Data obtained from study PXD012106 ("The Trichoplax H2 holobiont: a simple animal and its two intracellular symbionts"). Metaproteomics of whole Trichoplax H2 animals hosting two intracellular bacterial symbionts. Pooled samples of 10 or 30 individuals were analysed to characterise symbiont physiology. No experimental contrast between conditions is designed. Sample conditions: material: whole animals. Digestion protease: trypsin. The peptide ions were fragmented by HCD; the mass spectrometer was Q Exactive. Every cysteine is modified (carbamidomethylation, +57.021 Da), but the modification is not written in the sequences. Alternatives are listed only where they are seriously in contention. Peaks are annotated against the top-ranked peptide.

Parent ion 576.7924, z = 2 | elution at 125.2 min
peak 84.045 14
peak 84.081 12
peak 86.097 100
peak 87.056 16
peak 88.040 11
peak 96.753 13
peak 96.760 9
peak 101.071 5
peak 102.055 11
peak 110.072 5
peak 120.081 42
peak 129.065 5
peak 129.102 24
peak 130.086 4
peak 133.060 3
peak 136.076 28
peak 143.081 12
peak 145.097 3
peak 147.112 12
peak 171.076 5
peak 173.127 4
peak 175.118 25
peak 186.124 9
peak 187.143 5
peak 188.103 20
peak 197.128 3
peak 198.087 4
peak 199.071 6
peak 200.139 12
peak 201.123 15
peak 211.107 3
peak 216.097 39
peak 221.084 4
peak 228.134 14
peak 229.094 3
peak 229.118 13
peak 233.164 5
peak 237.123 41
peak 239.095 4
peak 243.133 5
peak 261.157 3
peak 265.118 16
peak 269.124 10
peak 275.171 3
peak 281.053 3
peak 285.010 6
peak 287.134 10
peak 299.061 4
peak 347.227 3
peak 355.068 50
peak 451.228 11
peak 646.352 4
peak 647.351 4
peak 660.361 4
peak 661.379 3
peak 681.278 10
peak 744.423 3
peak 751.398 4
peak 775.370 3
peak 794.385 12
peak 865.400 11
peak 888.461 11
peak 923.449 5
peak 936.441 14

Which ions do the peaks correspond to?
E-H2O immonium 84.045
K-NH3 immonium 84.081
L/I immonium 86.097
Q immonium 101.071
E immonium 102.055
y1-H2O 129.102
y1-NH3 130.086
Y immonium 136.076
y1 147.112
a2 237.123
b2 265.118
y2 275.171
y5 646.352
y6 775.370
y7 888.461

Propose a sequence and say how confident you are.
1. TYLEEELQK 98%

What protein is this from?
Kinase (TRIADDRAFT_27232, B3RYT3, Trichoplax adhaerens), residues 97 to 105.

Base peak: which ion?
Peak m/z 86.097 -> L/I immonium: the immonium ion of leucine or isoleucine.